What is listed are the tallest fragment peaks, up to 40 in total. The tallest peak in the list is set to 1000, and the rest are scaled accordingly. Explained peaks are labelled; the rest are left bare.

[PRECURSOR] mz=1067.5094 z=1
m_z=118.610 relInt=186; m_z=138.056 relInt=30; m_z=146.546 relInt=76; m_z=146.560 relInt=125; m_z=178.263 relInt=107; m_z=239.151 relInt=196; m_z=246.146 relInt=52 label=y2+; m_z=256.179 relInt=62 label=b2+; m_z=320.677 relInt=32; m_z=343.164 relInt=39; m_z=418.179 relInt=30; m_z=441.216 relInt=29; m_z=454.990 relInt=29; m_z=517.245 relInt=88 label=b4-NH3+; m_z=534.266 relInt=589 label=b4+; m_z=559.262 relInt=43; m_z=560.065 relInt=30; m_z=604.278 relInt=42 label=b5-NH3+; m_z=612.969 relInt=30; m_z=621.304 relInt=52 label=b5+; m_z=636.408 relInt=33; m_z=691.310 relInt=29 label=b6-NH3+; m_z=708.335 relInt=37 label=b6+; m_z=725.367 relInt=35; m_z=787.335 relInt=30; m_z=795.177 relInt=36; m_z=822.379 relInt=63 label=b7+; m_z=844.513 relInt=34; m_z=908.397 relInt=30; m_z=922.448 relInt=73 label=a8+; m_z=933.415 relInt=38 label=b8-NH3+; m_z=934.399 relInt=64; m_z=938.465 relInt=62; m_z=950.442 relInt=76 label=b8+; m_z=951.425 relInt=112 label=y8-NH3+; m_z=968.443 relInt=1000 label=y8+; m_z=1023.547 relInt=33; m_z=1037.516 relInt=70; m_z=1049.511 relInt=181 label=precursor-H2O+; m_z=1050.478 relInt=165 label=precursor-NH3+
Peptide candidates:
1) VRYDSSNQV 0.99
PTMs: none
Molecular formula: C44H70N14O17
Theoretical neutral mass: 1066.5043 Da
Intensity explained: 65%
Bonds covered: 7 of 8
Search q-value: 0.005
From protein: Methyl-CpG-binding domain protein 3 (MBD3, O95983)
Location: 81-89
Protein's organism: Homo sapiens

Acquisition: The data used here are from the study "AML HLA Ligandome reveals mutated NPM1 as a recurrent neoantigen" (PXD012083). Material from Homo sapiens was analysed. The study profiles HLA class I and class II (HLA-DR) ligandomes of primary acute myeloid leukemia tumor samples and two AML cell lines to look for endogenous neoantigens from recurrent shared mutations such as NPM1. Thirteen patient PBMC samples were each measured three times with complementary acquisition methods on an Orbitrap Elite, and the cell lines were measured on a Fusion Lumos. Recorded for this sample: clinical group: acute myeloid leukemia; extract: HLA-bound peptides (immunoprecipitation). No protease was used to prepare these peptides. Which fragmentation method? HCD.